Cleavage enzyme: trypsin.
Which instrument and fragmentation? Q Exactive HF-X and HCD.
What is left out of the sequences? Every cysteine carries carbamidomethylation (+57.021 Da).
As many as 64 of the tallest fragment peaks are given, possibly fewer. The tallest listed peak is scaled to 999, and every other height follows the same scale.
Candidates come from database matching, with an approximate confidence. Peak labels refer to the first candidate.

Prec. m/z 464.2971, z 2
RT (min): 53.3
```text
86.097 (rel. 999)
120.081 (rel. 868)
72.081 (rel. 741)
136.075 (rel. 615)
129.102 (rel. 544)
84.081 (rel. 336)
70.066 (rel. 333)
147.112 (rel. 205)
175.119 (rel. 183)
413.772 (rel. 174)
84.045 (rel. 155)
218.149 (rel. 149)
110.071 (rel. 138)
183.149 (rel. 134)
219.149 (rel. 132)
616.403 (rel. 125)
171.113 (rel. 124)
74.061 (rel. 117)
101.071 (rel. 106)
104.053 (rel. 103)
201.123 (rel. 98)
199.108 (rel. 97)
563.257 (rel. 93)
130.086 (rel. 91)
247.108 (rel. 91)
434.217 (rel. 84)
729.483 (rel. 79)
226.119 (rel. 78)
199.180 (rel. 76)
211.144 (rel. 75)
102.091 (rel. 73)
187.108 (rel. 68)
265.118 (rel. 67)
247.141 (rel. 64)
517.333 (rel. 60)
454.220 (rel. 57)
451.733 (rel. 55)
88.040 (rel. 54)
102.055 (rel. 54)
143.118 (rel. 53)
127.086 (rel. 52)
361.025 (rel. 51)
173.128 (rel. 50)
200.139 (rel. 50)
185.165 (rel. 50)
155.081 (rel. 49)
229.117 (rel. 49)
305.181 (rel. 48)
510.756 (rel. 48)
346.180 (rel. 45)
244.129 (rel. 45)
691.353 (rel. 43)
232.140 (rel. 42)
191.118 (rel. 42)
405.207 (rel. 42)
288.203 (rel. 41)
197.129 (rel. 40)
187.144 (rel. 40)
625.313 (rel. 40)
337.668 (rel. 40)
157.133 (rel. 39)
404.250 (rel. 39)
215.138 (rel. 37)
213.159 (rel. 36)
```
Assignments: 147.112: y1, 305.181: y3, 404.250: y4, 517.333: y5, 616.403: y6, 729.483: y7, 413.772: y8^2, 199.108: b2, 129.102: y1-H2O, 130.086: y1-NH3, 74.061: a1, 171.113: a2, 70.066: Imm-P, 72.081: Imm-V, 84.081: Imm-K-NH3, 86.097: Imm-L/I
Top hit: TPIVLVGTK
Estimated confidence: 0.95
Other possibilities: none
Modified residues: none | Elemental formula: C43H78N10O12 | Monoisotopic mass: 926.5801 Da | Error: -0.5 ppm | Intensity explained: 47% | Backbone bonds with an ion: 7 of 8 | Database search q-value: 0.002 | Precursor neutral mass: 926.580 Da